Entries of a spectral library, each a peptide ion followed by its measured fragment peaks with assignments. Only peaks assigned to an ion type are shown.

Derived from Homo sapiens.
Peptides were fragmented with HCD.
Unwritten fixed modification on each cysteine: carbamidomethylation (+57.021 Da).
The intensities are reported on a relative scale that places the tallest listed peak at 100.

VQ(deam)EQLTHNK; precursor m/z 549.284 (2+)
• 110.071[24] H immonium
• 129.102[33] y1-H2O
• 130.086[16] y1-NH3
• 147.113[16] y1
• 197.129[25] int. LT-H2O
• 201.123[69] a2
• 215.139[18] int. LT
• 229.118[37] b2
• 239.114[16] int. TH
• 242.149[28] int. QL
• 244.129[12] y2-NH3
• 252.109[19] int. HN
• 261.155[48] y2
• 340.150[42] b3-H2O
• 353.157[20] int. THN
• 362.193[12] y6-NH3++
• 381.187[17] y3-NH3
• 398.214[60] y3
• 468.209[10] b4-H2O
• 482.232[20] y4-NH3
• 499.262[82] y4
• 540.273[21] parent-H2O++
• 612.346[77] y5
• 722.395[19] y6-H2O
• 723.379[59] y6-NH3
• 740.407[31] y6
• 852.422[20] y7-NH3
• 869.451[19] y7
• 981.471[16] y8-NH3
• 998.489[100] y8
Probability correct: 99%

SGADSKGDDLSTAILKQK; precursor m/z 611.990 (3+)
• 101.071[8] Q immonium
• 117.066[9] a2
• 129.102[100] y1-H2O
• 130.086[16] y1-NH3
• 145.061[55] b2
• 147.113[16] y1
• 173.092[9] int. TA
• 173.128[6] int. LS-CO
• 201.123[9] int. LS
• 216.097[20] b3
• 216.133[6] int. SK
• 242.185[22] int. LK
• 257.160[22] y2-H2O
• 258.144[15] y2-NH3
• 275.172[30] y2
• 286.176[9] int. TAI
• 331.124[16] b4
• 350.738[14] y6++
• 401.261[9] y7++
• 403.266[39] y3
• 417.166[15] b9++
• 473.708[6] b10++
• 516.350[37] y4
• 629.437[35] y5
• 700.468[40] y6
• 718.297[6] b8
• 752.423[6] y14++
• 801.524[28] y7
• 809.927[7] y15++
• 833.326[90] b9
• 888.551[27] y8
• 946.406[21] b10
Probability correct: 99%

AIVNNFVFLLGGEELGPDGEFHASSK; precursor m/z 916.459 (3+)
• 120.081[18] F immonium
• 129.102[9] y1-H2O
• 147.113[5] y1
• 157.133[71] a2
• 185.128[56] b2
• 214.118[12] int. VN
• 229.092[16] int. NN
• 234.145[8] y2
• 247.143[16] int. FV
• 259.091[8] int. EE
• 261.159[12] int. FL
• 284.196[7] b3
• 321.177[17] y3
• 328.161[13] int. VNN
• 360.227[9] int. VFL
• 376.160[19] int. NNF
• 392.212[19] y4
• 475.229[22] int. VNNF
• 495.258[12] b5-NH3
• 529.276[18] y5
• 537.745[14] y10++
• 566.258[16] y11++
• 642.330[13] b6-NH3
• 659.348[10] b6
• 676.345[19] y6
• 808.857[24] y16++
• 862.404[34] y8
• 865.404[11] y17++
• 865.897[15] y17++ isotope
• 888.458[11] b8-NH3
• 921.948[12] y18++
• 995.480[31] y19++
• 1045.022[23] y20++
• 1074.482[51] y10
• 1118.543[8] y21++
• 1131.502[100] y11
• 1232.606[10] y23++
• 1233.099[19] y23++ isotope
• 1244.594[24] y12
• 1248.616[12] b24-H2O++
• 1282.129[12] y24++
• 1373.641[13] y13
• 1559.706[13] y15
• 1616.721[31] y16
• 1729.804[10] y17
Probability correct: 99%

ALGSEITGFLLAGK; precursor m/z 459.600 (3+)
• 120.082[98] F immonium
• 129.103[68] y1-H2O
• 130.087[50] y1-NH3
• 141.067[47] int. TG-H2O
• 147.113[44] y1
• 157.134[100] a2
• 159.077[27] int. TG
• 177.103[23] int. GF-CO
• 185.129[33] b2
• 186.125[11] y2-H2O
• 187.109[10] y2-NH3
• 204.135[59] y2
• 205.099[5] int. GF
• 215.139[9] int. IT
• 233.165[11] int. FL-CO
• 242.150[13] b3
• 256.093[25] int. GSE-H2O
• 261.159[9] int. FL
• 274.104[14] int. GSE
• 275.173[78] y3
• 306.146[9] int. TGF
• 318.183[24] int. GFL
• 353.221[7] y7++
• 388.256[88] y4
• 440.215[26] b5-H2O
• 501.343[61] y5
• 648.412[13] y6
• 705.433[80] y7
• 806.483[40] y8
Probability correct: 99%

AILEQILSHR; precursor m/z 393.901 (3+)
• 110.072[2] H immonium
• 157.134[100] a2
• 158.093[2] y1-NH3
• 175.120[19] y1
• 185.129[23] b2
• 199.181[5] int. IL-CO
• 200.109[2] y3++
• 214.156[5] int. QI-CO
• 215.140[30] int. LE-CO
• 225.099[3] int. SH
• 227.176[3] int. IL
• 240.099[9] int. EQ-H2O
• 242.150[3] int. QI
• 243.135[21] int. LE
• 256.651[3] y4++
• 258.109[9] int. EQ
• 295.153[2] y2-NH3
• 298.213[2] b3
• 312.179[10] y2
• 353.183[7] int. LEQ-H2O
• 368.218[19] y6-H2O++
• 368.712[21] y6-NH3++
• 371.194[28] int. LEQ
• 377.223[5] y6++
• 382.184[3] y3-NH3
• 399.212[53] y3
• 427.257[1] b4
• 432.740[18] y7-H2O++
• 441.745[9] y7++
• 484.278[5] int. ILEQ
• 489.776[2] y8-NH3++
• 494.285[3] y4-H2O
• 495.270[3] y4-NH3
• 498.287[19] y8++
• 512.296[67] y4
• 555.319[3] b5
• 608.354[2] y5-NH3
• 625.380[45] y5
• 735.429[4] y6-H2O
• 736.414[11] y6-NH3
• 753.439[47] y6
• 864.471[3] y7-H2O
• 882.482[15] y7
Probability correct: 99%

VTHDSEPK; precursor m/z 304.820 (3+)
• 110.072[14] H immonium
• 129.103[32] y1-H2O
• 130.087[8] y1-NH3
• 147.114[22] y1
• 211.120[3] int. TH-CO
• 221.104[7] int. TH-H2O
• 226.156[30] y2-H2O
• 227.140[3] y2-NH3
• 239.115[54] int. TH
• 244.167[100] y2
• 253.095[12] int. HD
• 336.132[5] int. THD-H2O
• 340.127[2] int. HDS
• 347.663[2] y6-H2O++
• 354.142[17] int. THD
• 355.200[5] y3-H2O
• 356.669[24] y6++
• 398.189[3] y7-H2O++
• 407.192[24] y7++
• 441.176[9] int. THDS
• 460.244[11] y4
• 469.172[12] int. HDSE
• 540.247[1] b5
• 557.262[4] y5-H2O
• 575.271[35] y5
• 712.327[1] y6
Probability correct: 99%